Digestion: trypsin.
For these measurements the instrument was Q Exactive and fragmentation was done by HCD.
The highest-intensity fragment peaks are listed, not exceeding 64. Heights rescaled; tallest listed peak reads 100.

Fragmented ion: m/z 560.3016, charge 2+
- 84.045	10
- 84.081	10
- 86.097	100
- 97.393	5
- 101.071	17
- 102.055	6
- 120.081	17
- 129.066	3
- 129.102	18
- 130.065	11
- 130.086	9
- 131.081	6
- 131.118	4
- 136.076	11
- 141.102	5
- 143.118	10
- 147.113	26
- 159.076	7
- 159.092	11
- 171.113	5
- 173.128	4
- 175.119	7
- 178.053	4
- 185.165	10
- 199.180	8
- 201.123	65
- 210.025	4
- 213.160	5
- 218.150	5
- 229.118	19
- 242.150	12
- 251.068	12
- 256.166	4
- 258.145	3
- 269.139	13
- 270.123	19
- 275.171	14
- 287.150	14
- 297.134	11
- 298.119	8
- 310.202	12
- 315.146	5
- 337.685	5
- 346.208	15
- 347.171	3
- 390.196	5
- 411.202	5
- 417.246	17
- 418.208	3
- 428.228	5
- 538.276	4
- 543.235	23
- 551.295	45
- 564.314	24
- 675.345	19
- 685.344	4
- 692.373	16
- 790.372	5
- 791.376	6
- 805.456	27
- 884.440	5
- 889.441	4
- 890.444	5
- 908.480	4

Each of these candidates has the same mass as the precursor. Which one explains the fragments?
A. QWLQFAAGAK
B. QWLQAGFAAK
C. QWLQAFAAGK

It's A: QWLQFAAGAK.

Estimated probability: 0.99
Peak assignments: 84.045 immonium Q-NH3; 84.081 immonium K-NH3; 86.097 immonium L/I; 101.071 a1; 120.081 immonium F; 129.066 internal AG; 129.102 y1-H2O; 130.086 y1-NH3; 147.113 y1; 159.092 immonium W; 201.123 y2-NH3; 218.150 y2; 242.150 internal LQ; 258.145 y3-NH3; 275.171 y3; 287.150 a2; 297.134 b2-H2O; 298.119 b2-NH3; 315.146 b2; 346.208 y4; 347.171 internal QFA; 411.202 b3-NH3; 417.246 y5; 418.208 internal QFAA; 428.228 b3; 538.276 b4-H2O; 551.295 precursor-H2O 2+; 564.314 y6; 675.345 y7-NH3; 685.344 b5-H2O; 692.373 y7; 805.456 y8; 884.440 b8-H2O